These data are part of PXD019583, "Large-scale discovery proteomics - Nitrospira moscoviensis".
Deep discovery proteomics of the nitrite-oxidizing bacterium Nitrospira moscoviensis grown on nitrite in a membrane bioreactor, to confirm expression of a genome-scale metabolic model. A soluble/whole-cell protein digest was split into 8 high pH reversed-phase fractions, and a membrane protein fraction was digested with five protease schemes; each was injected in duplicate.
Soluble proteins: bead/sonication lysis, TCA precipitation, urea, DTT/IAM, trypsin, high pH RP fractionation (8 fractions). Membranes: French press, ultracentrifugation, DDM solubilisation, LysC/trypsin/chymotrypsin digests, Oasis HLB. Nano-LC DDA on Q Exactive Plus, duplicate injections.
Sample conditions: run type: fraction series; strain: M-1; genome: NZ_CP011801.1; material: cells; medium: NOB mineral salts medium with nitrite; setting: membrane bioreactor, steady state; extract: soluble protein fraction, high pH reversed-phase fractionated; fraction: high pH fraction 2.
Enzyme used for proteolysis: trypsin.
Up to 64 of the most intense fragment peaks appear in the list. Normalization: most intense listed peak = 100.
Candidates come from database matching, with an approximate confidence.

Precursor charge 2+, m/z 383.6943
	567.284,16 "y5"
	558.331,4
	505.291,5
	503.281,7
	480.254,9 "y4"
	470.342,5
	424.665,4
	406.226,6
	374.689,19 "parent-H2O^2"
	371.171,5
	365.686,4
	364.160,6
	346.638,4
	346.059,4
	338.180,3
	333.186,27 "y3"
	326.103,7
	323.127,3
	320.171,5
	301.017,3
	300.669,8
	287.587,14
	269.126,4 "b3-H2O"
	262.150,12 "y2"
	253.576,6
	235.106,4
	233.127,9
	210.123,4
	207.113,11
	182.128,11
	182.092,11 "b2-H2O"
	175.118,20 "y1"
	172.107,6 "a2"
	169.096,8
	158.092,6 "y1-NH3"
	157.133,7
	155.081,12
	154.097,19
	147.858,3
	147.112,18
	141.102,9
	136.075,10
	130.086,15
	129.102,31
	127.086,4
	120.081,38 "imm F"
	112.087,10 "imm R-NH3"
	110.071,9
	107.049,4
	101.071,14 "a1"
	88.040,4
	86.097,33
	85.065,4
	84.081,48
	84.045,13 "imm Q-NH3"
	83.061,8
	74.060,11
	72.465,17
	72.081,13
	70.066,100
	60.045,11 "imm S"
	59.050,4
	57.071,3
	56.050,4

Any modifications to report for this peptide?
None to report.

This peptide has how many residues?
Its length is 7 residues.

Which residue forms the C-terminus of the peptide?
That is arginine (R).

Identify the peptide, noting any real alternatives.
QASFASR
How sure: 99%
Competing matches: none

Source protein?
Succinate dehydrogenase/fumarate reductase, cytochrome b558 subunit (sdhC, A0A0K2GJ95), residues 100 to 106.

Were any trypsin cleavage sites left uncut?
None.